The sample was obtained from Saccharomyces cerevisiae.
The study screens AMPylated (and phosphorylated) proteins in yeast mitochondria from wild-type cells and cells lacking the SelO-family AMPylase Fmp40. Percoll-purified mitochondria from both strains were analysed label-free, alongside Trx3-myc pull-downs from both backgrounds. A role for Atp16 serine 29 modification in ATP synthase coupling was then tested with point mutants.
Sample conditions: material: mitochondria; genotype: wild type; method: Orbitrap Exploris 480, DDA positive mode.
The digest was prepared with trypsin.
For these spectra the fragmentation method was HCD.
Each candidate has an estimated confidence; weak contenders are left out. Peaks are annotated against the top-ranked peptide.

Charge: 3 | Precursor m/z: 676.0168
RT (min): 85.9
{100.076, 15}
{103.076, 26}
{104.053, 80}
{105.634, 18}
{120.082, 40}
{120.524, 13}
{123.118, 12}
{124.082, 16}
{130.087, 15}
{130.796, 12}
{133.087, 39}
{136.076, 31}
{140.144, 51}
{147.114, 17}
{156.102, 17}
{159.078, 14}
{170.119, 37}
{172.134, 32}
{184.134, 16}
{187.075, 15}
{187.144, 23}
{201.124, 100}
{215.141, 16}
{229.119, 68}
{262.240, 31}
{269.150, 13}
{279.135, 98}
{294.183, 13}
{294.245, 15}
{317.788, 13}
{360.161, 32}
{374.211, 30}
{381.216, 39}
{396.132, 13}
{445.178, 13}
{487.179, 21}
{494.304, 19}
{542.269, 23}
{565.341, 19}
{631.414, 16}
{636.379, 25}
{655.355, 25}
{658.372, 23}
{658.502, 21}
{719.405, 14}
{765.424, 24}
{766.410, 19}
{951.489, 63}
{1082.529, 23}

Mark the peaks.
immonium M (104.053); immonium F (120.082); y1-17 (130.087); y1 (147.114); int(SA) (159.078); int(TI-28) (187.144); a2 (201.124); int(TI) (215.141); b2 (229.119); y2 (294.183); b3 (360.161); y7-18^2+ (374.211); y3 (381.216); y4 (494.304); b5-18 (542.269); y5 (565.341); y6 (636.379); b6-18 (655.355); y7 (765.424); y9 (951.489); y10 (1082.529)

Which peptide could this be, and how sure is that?
DLMVTIISAMGEEAAISFK
Est. probability: 99%

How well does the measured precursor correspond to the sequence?
The calculated m/z is 676.0127, so the error is +6.1 ppm.